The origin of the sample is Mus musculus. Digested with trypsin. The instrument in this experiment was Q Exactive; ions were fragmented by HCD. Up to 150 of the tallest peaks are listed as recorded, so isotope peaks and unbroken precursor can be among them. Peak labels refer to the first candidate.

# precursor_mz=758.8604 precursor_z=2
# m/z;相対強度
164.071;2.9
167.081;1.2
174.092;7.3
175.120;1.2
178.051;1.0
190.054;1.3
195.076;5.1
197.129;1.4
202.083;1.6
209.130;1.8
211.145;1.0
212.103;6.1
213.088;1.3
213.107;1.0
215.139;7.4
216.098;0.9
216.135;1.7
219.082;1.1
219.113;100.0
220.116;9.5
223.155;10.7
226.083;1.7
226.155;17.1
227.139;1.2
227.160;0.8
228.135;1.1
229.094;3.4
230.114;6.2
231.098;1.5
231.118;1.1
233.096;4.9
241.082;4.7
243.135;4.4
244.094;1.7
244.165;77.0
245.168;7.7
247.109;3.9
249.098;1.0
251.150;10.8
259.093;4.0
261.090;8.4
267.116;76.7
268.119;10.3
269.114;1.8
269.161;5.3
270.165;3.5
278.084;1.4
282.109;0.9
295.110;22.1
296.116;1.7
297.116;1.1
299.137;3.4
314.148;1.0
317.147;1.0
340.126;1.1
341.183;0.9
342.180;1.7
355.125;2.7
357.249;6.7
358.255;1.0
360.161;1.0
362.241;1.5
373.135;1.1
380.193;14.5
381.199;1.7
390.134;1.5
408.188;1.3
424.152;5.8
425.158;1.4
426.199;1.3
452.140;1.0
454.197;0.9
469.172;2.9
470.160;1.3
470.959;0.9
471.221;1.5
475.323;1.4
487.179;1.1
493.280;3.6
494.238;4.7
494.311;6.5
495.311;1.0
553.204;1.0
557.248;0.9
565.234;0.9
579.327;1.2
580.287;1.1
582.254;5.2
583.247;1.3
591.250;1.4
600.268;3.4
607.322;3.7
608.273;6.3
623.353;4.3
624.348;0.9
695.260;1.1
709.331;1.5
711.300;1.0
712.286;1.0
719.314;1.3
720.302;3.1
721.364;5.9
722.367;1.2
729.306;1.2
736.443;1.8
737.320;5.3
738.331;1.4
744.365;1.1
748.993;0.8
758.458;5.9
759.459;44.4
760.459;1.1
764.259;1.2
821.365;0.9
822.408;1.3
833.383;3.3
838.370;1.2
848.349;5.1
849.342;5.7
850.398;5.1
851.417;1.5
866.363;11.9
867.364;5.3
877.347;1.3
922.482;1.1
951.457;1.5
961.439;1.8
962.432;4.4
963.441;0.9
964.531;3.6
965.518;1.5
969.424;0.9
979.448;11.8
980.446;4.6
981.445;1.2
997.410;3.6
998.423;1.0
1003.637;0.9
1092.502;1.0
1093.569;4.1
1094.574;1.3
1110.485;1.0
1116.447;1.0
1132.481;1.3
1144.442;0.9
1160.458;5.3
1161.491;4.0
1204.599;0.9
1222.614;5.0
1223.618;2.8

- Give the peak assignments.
  244.165 (y_2), 357.249 (y_3), 494.311 (y_4), 623.353 (y_5), 736.443 (y_6), 964.531 (y_8), 1093.569 (y_9), 1222.614 (y_10), 295.110 (b_2), 424.152 (b_3), 553.204 (b_4), 1160.458 (b_9), 226.155 (y_2-H2O), 227.139 (y_2-NH3), 1204.599 (y_10-H2O), 764.259 (b_6-NH3), 877.347 (b_7-NH3), 267.116 (a_2), 1132.481 (a_9), 342.180 (internal NNL), 355.125 (internal EEN-H2O), 373.135 (internal EEN), 380.193 (internal LEH), 390.134 (internal MEE), 471.221 (internal ENNL), 487.179 (internal EENN), 493.280 (internal LEHI), 494.238 (internal NLEH), 227.160 (y_2-H2O 13C), 245.168 (y_2 13C), 268.119 (a_2 13C), 296.116 (b_2 13C), 358.255 (y_3 13C), 381.199 (internal LEH 13C), 425.158 (b_3 13C), 495.311 (y_4 13C), 1094.574 (y_9 13C), 1223.618 (y_10 13C)

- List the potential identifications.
  YMEENNLEHIPK
Confidence in the match: 99%

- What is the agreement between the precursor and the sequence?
  The deviation from the calculated m/z of 758.8587 is +2.3 ppm.